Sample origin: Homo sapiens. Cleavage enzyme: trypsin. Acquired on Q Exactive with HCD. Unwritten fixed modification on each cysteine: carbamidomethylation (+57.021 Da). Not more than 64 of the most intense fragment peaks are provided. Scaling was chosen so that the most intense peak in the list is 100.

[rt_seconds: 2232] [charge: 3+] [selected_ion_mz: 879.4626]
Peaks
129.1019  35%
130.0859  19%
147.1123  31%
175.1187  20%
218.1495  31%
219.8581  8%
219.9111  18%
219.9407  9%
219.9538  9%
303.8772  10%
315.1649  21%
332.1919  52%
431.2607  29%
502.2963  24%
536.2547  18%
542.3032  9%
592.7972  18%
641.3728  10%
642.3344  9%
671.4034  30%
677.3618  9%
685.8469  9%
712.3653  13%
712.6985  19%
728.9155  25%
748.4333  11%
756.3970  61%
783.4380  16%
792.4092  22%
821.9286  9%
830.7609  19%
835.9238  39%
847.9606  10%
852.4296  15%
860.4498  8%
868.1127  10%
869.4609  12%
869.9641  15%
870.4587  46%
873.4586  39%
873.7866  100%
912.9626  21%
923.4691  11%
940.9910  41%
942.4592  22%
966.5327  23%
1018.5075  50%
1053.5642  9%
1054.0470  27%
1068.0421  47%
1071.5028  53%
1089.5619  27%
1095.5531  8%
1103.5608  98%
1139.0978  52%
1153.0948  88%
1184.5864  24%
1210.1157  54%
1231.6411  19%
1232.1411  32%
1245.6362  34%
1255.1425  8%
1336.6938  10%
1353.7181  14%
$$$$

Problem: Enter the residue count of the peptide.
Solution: Length: 26 residues.

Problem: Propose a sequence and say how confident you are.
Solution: RGSIQVDGEELVSGRSPGPNVAVNAK
Match probability: 0.99

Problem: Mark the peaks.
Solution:
ion	m/z
y1	147.1123
y2	218.1495
y3	332.1919
y4	431.2607
y5	502.2963
y10	966.5327
y11	1053.5642
y14	1353.7181
y14^2+	677.3618
y16^2+	783.4380
y17^2+	847.9606
y19^2+	940.9910
b5	542.3032
b6	641.3728
b7	756.3970
b9	942.4592
b10	1071.5028
b10^2+	536.2547
b11	1184.5864
b11^2+	592.7972
b12^2+	642.3344
b13^2+	685.8469
b15^2+	792.4092
b16^2+	835.9238
b18^2+	912.9626
b20^2+	1018.5075
b21^2+	1068.0421
b22^2+	1103.5608
b23^2+	1153.0948
b24^2+	1210.1157
b25^2+	1245.6362
y1-H2O	129.1019
y1-NH3	130.0859
y3-NH3	315.1649
y14-NH3	1336.6938
y25-H2O^2+	1231.6411
parent-H2O^3+	873.4586
parent-NH3^3+	873.7866
y25-H2O^2+ 13C	1232.1411

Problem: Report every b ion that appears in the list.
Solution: b5, b6, b7, b9, b10, b11, b12, b13, b15, b16, b18, b20, b21, b22, b23, b24 and b25.